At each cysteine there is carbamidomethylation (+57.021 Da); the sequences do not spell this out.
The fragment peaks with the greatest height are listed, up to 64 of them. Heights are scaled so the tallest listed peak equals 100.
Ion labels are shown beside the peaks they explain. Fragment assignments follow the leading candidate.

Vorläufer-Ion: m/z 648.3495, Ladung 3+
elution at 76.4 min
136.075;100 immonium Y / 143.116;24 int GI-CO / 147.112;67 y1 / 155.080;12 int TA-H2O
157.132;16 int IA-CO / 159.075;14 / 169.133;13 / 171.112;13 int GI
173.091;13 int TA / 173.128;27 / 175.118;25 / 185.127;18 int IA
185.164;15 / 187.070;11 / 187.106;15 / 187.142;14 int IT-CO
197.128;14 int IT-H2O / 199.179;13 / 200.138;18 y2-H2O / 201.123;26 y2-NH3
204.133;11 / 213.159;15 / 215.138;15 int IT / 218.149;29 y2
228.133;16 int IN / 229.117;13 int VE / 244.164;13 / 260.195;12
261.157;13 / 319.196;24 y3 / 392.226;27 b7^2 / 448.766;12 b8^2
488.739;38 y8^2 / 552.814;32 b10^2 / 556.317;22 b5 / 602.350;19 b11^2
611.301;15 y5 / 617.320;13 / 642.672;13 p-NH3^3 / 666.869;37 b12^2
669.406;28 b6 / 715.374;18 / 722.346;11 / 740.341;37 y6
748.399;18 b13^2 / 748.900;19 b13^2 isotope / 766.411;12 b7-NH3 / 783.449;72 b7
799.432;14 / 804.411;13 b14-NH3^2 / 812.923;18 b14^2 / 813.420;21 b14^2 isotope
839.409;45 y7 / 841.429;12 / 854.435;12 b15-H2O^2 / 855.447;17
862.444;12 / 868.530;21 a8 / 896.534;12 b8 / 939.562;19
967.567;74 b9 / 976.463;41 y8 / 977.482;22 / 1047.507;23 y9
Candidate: QRGITINIAHVEYETAK
Estimated probability: 0.99
Modifications: none
Calculated mass: 1942.0272 Da
Precursor error: -0.3 ppm
Neutral mass: 1942.027 Da
Stretches of unproven order: Q1-T5

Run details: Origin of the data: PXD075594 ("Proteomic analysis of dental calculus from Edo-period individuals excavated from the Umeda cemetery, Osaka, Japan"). Experimental condition: organism: Homo sapiens; material: dental calculus (archaeological). Proteolysis: trypsin. Instrument: Q Exactive Plus (fragmentation by HCD).